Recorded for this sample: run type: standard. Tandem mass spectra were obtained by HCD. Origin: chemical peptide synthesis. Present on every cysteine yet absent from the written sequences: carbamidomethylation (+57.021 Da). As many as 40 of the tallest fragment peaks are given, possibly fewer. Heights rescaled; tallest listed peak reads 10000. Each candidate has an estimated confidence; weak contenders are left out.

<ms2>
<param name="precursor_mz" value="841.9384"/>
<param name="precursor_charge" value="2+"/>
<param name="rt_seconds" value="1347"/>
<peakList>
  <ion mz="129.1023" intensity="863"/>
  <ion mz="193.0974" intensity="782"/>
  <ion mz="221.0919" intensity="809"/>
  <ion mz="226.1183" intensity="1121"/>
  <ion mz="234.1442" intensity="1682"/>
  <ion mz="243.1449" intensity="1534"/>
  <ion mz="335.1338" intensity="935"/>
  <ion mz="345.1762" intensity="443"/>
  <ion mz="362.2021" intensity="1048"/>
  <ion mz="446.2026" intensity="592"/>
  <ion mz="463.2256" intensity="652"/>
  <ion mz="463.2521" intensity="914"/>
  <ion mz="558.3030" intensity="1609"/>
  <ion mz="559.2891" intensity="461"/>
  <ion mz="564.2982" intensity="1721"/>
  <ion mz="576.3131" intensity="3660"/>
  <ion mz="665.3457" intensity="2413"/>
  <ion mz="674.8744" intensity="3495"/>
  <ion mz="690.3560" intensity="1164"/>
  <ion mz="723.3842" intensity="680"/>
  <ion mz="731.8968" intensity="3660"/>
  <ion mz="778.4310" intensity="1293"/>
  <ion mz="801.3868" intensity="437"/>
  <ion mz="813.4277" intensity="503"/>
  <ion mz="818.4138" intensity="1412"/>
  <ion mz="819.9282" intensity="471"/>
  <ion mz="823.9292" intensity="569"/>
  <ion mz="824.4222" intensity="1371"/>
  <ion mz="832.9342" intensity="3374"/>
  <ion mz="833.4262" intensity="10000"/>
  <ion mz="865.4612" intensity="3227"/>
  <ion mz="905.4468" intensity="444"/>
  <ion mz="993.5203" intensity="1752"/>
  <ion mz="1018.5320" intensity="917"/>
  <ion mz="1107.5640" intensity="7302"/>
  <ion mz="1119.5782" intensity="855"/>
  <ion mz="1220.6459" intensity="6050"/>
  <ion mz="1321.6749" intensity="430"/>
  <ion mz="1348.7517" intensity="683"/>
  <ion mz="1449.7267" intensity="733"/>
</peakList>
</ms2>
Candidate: GYNKLNQSLTTTQSK (99%)
Mods: none | Theoretical neutral mass: 1681.8635 Da | Share of listed intensity explained: 87% | Bond coverage: 13 of 14 | Neutral mass: 1681.862 Da | Stretches of unproven order: S14-K15
Peak identities: y1-H2O at 129.1023; a2 at 193.0974; b2 at 221.0919; y2 at 234.1442; int(NK) at 243.1449; b3 at 335.1338; y3-NH3 at 345.1762; y3 at 362.2021; b4-NH3 at 446.2026; b4 at 463.2256; y4 at 463.2521; b5-H2O at 558.3030; b5-NH3 at 559.2891; y5 at 564.2982; b5 at 576.3131; y6 at 665.3457; y12 2+ at 674.8744; b6 at 690.3560; y13-NH3 2+ at 723.3842; y13 2+ at 731.8968; y7 at 778.4310; b7-NH3 at 801.3868; y14 2+ at 813.4277; b7 at 818.4138; precursor-H2O 2+ at 832.9342; precursor-NH3 2+ at 833.4262; y8 at 865.4612; b8 at 905.4468; y9 at 993.5203; b9 at 1018.5320; y10 at 1107.5640; b10 at 1119.5782; b12 at 1321.6749; y12 at 1348.7517; b13 at 1449.7267